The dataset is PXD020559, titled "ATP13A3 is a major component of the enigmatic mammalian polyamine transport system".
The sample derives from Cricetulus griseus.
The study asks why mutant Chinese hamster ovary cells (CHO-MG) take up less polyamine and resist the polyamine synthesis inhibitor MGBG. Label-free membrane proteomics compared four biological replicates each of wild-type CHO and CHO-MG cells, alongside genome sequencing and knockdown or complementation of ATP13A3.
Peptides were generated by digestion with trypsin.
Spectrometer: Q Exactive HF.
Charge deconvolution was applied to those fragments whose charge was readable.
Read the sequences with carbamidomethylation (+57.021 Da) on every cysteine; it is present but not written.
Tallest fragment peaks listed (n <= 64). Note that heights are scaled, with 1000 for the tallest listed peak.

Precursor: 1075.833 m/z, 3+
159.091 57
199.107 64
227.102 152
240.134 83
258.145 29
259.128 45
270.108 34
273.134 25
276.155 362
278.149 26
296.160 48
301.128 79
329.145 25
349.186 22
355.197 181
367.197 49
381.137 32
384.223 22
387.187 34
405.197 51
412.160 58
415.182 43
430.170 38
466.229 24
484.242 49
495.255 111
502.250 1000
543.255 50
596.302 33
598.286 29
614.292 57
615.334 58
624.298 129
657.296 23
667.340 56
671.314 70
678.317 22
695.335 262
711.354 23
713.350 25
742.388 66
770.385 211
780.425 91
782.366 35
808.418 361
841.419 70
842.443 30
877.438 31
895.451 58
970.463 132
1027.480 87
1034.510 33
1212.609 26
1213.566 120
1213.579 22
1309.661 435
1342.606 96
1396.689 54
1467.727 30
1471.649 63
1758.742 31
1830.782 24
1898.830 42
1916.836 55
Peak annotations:
159.09,imm W
199.11,int(PT)
227.10,int(PE)
258.15,y2-18
259.13,y2-17
273.13,a2
276.16,y2
278.15,int(PPT-18)
296.16,int(PPT)
301.13,b2
329.15,int(AQE)
355.20,int(PEK)
367.20,int(PPTA)
387.19,y3-18
405.20,y3
412.16,b3-18
430.17,b3
484.24,y4-18
495.26,int(PPTAQ)
502.25,y4
543.26,b4
598.29,b11-18^2
614.29,b5
615.33,y5
624.30,int(PPTAQE)
671.31,b6
742.39,a7
770.39,b7
841.42,b8
970.46,b9
1027.48,b10
1212.61,y11
1213.57,b11
1309.66,y12
1342.61,b12
1396.69,y13
1467.73,y14
1471.65,b13
1758.74,b16
1898.83,b18-18
1916.84,b18
Top hit: HYELAGVAEGWEEGTEASPPTAQEAIPEKE
Confidence: 99%
Also possible: none
Modifications: none | Formula: C141H209N35O52 | Share of listed intensity explained: 76% | Bond coverage: 20 of 29